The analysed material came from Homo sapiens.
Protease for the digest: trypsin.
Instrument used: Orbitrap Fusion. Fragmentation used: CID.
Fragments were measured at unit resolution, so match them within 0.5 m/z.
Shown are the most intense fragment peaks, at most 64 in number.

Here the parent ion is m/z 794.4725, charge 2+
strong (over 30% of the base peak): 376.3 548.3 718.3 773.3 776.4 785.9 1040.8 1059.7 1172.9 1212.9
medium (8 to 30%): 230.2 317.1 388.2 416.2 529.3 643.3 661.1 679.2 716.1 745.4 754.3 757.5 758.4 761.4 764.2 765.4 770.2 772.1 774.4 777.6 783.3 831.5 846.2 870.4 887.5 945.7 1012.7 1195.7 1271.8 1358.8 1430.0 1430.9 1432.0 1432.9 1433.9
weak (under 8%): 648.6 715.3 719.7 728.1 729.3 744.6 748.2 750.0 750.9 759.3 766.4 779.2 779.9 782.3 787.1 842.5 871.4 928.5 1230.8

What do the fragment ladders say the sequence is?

For the precursor at m/z 794.4725 in charge state 2+, the neutral mass is 1586.930 Da.

y series, C-terminal residue first, counted from water plus a proton (19.018):
y1 376.3: +357.3 = K(+229.16)
y3 548.3: +172.0 = perhaps A + T, or D + G (order unknown)
y 718.3: +170.0 = perhaps A + V, or G + L/I (order unknown)
y 831.5: +113.2 = L/I
y 945.7: +114.2 = N
y 1059.7: +114.0 = N
y 1172.9: +113.2 = L/I
y 1271.8: +98.9 = V
What remains between the final y ion and the whole peptide (MH+)? 316.1 = S with the terminal +229.16

Starting from a proton (1.007), the b series reads from the N-terminus:
b1 317.1: +316.1 = S with the terminal +229.16
b2 416.2: +99.1 = V
b3 529.3: +113.1 = L/I
b4 643.3: +114.0 = N
b5 757.5: +114.2 = N
b6 870.4: +112.9 = L/I
b 1040.8: +170.4 = perhaps A + V, or G + L/I (order unknown)
b 1212.9: +172.1 = perhaps A + T, or D + G (order unknown)
From: last b ion; to: whole peptide (MH+ - H2O); difference: 357.0 = K(+229.16)

Together the steps give [+229.1629]-SVLNNL<gap 170.4><gap 172.1>K[+229.1629], with each open stretch written as its mass. L is written for L/I.

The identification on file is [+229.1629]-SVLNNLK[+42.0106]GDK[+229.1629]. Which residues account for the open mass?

Gap 170.4 -> K[+42.0106] (170.106)
Gap 172.1 -> GD (172.048)
The peptide's calculated mass is 1586.940 Da.

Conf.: 90%
Peak assignments: b1 317.1, y1 376.3, a2 388.2, b2 416.2, b3 529.3, y3 548.3, b4 643.3, y4 718.3, b5 757.5, b5 13C 758.4, prec-H2O(2+) 785.9, y5 831.5, a6 842.5, b6 870.4, b6 13C 871.4, y6-NH3 928.5, y6 945.7, b7 1040.8, y7 1059.7, y8 1172.9, b9-NH3 1195.7, b9 1212.9, y9 1271.8